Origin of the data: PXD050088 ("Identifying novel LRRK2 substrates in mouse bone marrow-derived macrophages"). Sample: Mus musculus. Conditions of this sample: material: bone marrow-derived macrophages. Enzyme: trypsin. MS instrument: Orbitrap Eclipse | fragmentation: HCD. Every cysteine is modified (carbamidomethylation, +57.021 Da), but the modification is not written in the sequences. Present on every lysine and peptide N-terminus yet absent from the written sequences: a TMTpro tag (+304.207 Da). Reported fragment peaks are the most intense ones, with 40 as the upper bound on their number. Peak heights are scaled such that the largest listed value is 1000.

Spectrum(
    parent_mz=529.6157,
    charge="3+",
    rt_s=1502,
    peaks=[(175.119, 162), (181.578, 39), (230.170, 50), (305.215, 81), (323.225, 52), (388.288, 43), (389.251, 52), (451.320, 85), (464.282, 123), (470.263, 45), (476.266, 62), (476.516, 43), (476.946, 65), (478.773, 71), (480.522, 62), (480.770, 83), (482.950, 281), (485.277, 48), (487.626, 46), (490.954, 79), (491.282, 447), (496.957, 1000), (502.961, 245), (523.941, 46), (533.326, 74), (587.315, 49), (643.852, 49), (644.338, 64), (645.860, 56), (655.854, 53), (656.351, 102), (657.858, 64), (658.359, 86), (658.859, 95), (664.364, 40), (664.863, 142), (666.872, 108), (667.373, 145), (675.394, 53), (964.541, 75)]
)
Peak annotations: p-H3PO4 3+ (496.96), y1 (175.12), b8 2+ (656.35), whole tag (305.22), b2 (533.33), y8-H3PO4 2+ (478.77), y6-H3PO4 (644.34), y3 (389.25), y5-H3PO4 (587.32), p-NH3 3+ (523.94)
Interpretation: VERRGS[Phospho]ELTR (0.90); else VERRGSELT[Phospho]R (0.10)
PTMs: phosphorylation on S6
Error: -0.6 ppm
Matched intensity: 37%
Backbone bonds with an ion: 4 of 9
Measured neutral mass: 1585.825 Da
Residues the ladder does not order: V1-E2, R3-E7